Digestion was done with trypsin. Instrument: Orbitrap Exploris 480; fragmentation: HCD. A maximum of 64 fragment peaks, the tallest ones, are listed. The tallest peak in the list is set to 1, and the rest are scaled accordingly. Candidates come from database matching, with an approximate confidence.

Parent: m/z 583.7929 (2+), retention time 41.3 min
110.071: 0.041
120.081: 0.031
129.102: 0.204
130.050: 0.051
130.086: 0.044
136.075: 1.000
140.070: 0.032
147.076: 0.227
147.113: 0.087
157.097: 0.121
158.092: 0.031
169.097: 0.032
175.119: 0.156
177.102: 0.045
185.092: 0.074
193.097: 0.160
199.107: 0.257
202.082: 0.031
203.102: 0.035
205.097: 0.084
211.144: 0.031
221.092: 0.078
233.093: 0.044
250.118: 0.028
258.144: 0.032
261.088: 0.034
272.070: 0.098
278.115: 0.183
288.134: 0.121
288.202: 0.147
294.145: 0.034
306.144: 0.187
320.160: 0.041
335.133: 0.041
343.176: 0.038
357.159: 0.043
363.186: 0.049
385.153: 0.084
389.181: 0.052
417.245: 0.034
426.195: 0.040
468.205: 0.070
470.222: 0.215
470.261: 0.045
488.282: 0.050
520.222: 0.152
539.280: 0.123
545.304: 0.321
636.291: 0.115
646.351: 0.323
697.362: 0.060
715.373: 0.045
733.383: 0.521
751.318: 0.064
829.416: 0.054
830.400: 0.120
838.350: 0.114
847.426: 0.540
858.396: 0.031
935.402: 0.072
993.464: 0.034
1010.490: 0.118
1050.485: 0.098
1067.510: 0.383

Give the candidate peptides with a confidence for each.
VGYNSTGAELR
Probability: 99%
Competing matches: none

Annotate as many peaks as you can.
a2 129.102
Imm-Y 136.075
b2 157.097
y1-17 158.092
y1 175.119
internal GY-28 193.097
internal NS 202.082
internal GY 221.092
internal YN-28 250.118
internal YN 278.115
y2 288.202
b3 320.160
internal GYN 335.133
y3 417.245
y4 488.282
y5 545.304
y6 646.351
y7-18 715.373
y7 733.383
y8-18 829.416
y8-17 830.400
y8 847.426
y9-17 993.464
y9 1010.490
y10-17 1050.485
y10 1067.510

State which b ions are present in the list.
b2 and b3.

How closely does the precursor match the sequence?
theoretical_mz=583.7937; error=-1.3 ppm.